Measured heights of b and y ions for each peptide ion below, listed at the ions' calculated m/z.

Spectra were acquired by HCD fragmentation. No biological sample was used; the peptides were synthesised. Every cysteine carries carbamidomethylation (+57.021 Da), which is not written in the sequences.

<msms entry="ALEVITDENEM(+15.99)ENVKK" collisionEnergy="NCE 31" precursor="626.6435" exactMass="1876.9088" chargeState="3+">
<mz_array>147.11 185.13 275.21 314.17 374.28 413.24 488.32 504.24 526.32 568.77 617.36 626.28 676.80 733.35 764.40 782.88 847.40 893.44 1007.48 1136.53 1251.55 1352.60 1465.68</mz_array>
<intensity_array>180 999 190 519 45 132 51 34 22 121 63 174 650 551 96 284 401 70 125 77 121 188 35</intensity_array>
<label>"y1" "b2" "y2" "b3" "y3" "b4" "y4" "y8^2" "b5" "y9^2" "y5" "y10^2" "y11^2" "y12^2" "y6" "y13^2" "y14^2" "y7" "y8" "y9" "y10" "y11" "y12"</label>
</msms>

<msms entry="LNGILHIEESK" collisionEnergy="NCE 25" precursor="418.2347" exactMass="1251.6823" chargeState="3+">
<mz_array>147.11 228.13 234.14 285.16 363.19 371.69 398.24 428.23 484.77 492.23 513.28 570.31 605.31 648.38 742.37 855.46</mz_array>
<intensity_array>147 148 338 177 58 198 35 341 61 126 864 999 241 36 306 273</intensity_array>
<label>"y1" "b2" "y2" "b3" "y3" "y6^2" "b4" "y7^2" "y8^2" "y4" "y9^2" "y10^2" "y5" "b6" "y6" "y7"</label>
</msms>

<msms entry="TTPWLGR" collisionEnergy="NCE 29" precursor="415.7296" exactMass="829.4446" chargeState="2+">
<mz_array>203.10 232.14 266.16 314.68 345.22 365.21 531.30 628.36 729.40</mz_array>
<intensity_array>183 33 6 999 169 22 227 696 7</intensity_array>
<label>"b2" "y2" "y4^2" "y5^2" "y3" "y6^2" "y4" "y5" "y6"</label>
</msms>

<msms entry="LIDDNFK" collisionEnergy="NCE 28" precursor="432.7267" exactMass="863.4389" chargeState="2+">
<mz_array>147.11 227.18 294.18 376.18 408.22 523.25 638.28 751.36</mz_array>
<intensity_array>489 178 85 76 122 108 999 373</intensity_array>
<label>"y1" "b2" "y2" "y6^2" "y3" "y4" "y5" "y6"</label>
</msms>

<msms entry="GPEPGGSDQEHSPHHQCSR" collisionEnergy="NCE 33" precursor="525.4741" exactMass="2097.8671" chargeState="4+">
<mz_array>155.08 175.12 284.12 344.15 382.51 412.68 422.18 461.21 468.21 504.73 506.55 535.56 550.24 554.57 573.25 573.57 605.92 637.78 638.27 687.30 701.81 759.32 802.83 831.35 859.86 921.41 1008.44</mz_array>
<intensity_array>329 11 158 92 8 28 24 71 18 52 15 24 65 46 58 188 999 29 27 63 41 42 21 61 190 55 16</intensity_array>
<label>"b2" "y1" "b3" "y5^2" "y9^3" "y6^2" "y3" "y7^2" "y11^3" "y8^2" "y12^3" "y13^3" "y4" "y14^3" "y9^2" "y15^3" "y16^3" "y10^2" "b13^2" "y5" "y11^2" "y12^2" "y13^2" "y14^2" "y15^2" "y7" "y8"</label>
</msms>

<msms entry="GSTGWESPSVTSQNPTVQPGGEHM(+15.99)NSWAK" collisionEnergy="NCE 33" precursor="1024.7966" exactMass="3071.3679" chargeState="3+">
<mz_array>145.06 147.11 218.15 303.13 404.23 489.21 491.26 566.75 605.30 615.27 618.25 679.30 705.28 752.34 827.89 884.91 889.40 988.44 1075.46 1132.48 1184.55 1229.54 1357.60 1456.66 1654.76</mz_array>
<intensity_array>51 131 162 114 92 210 90 39 128 375 195 112 154 142 107 70 153 71 46 115 86 999 140 86 165</intensity_array>
<label>"b2" "y1" "y2" "b4" "y3" "b5" "y4" "y10^2" "y5" "y11^2" "b6" "y12^2" "b7" "y6" "y15^2" "y16^2" "y7" "b10" "y9" "y10" "y22^2" "y11" "y12" "y13" "y15"</label>
</msms>